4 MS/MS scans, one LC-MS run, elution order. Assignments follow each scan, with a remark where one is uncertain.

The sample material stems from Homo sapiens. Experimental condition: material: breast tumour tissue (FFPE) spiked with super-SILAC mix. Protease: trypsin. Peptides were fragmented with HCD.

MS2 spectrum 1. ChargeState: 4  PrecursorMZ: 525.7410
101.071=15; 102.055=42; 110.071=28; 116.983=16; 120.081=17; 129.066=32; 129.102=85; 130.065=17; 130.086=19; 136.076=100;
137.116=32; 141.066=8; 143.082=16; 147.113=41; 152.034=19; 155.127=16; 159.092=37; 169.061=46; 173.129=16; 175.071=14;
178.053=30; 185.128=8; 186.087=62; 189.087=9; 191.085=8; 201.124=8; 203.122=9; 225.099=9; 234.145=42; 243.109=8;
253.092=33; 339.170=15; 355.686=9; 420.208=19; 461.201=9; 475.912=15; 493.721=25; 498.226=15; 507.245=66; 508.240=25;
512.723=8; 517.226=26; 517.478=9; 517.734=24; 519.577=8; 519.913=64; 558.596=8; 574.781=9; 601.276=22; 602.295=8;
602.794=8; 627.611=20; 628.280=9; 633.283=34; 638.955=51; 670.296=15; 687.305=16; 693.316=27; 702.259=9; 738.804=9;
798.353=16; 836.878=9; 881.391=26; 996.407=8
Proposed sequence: GQNQDYRGGKN[+0.9840]STWSGESK, 0.80 / GQN[+0.9840]QDYRGGKNSTWSGESK, 0.10 / GQNQ[+0.9840]DYRGGKNSTWSGESK, 0.05
Protein's organism: Homo sapiens
Measured neutral mass: 2098.935 Da
Ions assigned for the leading candidate: immonium Y (136.076), y(1)-18 (129.102), y(5) (507.245), y(14)^3 (519.913), b(2) (186.087), y(17)^3 (638.955), b(2)-17 (169.061), y(2) (234.145), immonium E (102.055), y(1) (147.113), immonium W (159.092), y(6) (693.316), y(8) (881.391), b(11)-18^2 (601.276), y(1)-17 (130.086), y(4) (420.208), immonium Q (101.071), int. ST (189.087), y(15)^2 (836.878), int. QN (243.109), y(9) (996.407)

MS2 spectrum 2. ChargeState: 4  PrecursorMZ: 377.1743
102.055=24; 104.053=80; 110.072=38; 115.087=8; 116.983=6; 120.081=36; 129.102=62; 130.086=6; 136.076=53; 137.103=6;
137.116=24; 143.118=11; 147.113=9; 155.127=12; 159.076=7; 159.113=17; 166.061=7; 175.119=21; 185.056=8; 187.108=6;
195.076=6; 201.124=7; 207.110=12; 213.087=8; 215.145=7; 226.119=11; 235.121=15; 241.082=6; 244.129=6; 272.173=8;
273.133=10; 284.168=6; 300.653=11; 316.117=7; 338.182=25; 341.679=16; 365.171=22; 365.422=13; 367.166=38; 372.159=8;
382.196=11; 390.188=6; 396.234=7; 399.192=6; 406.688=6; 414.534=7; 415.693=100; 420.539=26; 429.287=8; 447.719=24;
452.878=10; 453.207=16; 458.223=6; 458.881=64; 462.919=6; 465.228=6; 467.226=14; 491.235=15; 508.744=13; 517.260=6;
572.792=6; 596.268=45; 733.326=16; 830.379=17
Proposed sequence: MDDKSVPHEEYR, 0.99
Mass error: +4.3 ppm
Matched intensity: 58%
Protein's organism: Homo sapiens
Measured neutral mass: 1504.668 Da
Residues the ladder does not order: none
Ions assigned: y(6)^2 (415.693), immonium M (104.053), y(11)^3 (458.881), immonium Y (136.076), y(4) (596.268), immonium H (110.072), y(5)^2 (367.166), y(10)^3 (420.539), y(2) (338.182), immonium E (102.055), y(1) (175.119), int. SV-28 (159.113), y(6) (830.379), y(5) (733.326), int. PH (235.121), y(3) (467.226), y(8)^2 (508.744), y(9)^3 (382.196), y(9)^2 (572.792), int. DK (244.129), y(6)-18^2 (406.688), int. SV (187.108), y(7)^2 (465.228)

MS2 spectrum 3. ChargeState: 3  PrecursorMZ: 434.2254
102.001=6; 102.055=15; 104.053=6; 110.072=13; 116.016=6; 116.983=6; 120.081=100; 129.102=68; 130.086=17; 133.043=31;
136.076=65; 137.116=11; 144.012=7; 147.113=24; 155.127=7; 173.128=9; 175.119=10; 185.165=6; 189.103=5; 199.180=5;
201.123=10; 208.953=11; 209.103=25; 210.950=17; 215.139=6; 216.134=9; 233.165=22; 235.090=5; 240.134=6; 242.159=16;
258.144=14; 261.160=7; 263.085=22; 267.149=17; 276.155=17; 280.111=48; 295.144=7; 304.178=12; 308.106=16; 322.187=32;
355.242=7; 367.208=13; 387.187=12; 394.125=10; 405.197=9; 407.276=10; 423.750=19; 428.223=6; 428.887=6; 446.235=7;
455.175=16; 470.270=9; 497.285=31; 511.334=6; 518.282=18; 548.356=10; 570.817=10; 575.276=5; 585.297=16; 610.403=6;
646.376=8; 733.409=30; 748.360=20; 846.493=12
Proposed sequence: C[+57.0215]FFLSKIEEK, 0.99
Mass error: +0.8 ppm
Matched intensity: 60%
Protein's organism: Homo sapiens
Measured neutral mass: 1299.654 Da
Residues the ladder does not order: none
Ions assigned: immonium F (120.081), y(1)-18 (129.102), a(2) (280.111), a(1) (133.043), y(8)^2 (497.285), y(6) (733.409), y(1) (147.113), int. FL-28 (233.165), y(7)^2 (423.750), y(4) (518.282), y(1)-17 (130.086), y(2) (276.155), int. FF-28 (267.149), b(2) (308.106), b(3) (455.175), immonium E (102.055), y(2)-18 (258.144), y(6)^2 (367.208), y(7) (846.493), y(3)-18 (387.187), y(9)^2 (570.817), int. LS (201.123), int. LS-28 (173.128), int. SK (216.134), y(3) (405.197), y(5) (646.376), int. FF (295.144), int. FL (261.160), precursor-18^3 (428.223)

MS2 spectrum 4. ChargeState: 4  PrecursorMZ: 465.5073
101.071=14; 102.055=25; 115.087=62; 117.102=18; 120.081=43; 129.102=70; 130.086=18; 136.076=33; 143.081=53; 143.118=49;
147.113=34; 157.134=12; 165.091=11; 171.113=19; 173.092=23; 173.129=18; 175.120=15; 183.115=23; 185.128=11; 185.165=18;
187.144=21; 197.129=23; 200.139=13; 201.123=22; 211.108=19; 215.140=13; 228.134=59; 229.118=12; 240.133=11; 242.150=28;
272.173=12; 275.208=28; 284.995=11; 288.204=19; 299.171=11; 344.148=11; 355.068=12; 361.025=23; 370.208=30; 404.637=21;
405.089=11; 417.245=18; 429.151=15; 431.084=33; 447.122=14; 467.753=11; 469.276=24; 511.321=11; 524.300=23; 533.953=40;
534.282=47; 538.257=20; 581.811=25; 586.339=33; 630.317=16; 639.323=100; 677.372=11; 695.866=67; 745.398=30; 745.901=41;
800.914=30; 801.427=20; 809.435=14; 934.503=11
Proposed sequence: AAVQVLDDIEKC[+57.0215]LEKK, 0.99
Mass error: +7.0 ppm
Matched intensity: 48%
Protein's organism: Homo sapiens
Measured neutral mass: 1858.000 Da
Residues the ladder does not order: E10-E14
Ions assigned: y(10)^2 (639.323), y(1)-18 (129.102), y(11)^2 (695.866), a(2) (115.087), b(2) (143.081), y(12)^2 iso1 (745.901), y(1) (147.113), b(4) (370.208), y(13)-17^2 (800.914), y(12)^2 (745.398), y(2) (275.208), b(3) (242.150), immonium E (102.055), y(9)^2 (581.811), b(5) (469.276), y(8)^2 (524.300), y(1)-17 (130.086), y(10)-18^2 (630.317), y(13)^2 (809.435), immonium Q (101.071), int. LDD (344.148), int. AVQ (299.171), y(7)^2 (467.753), y(7) (934.503)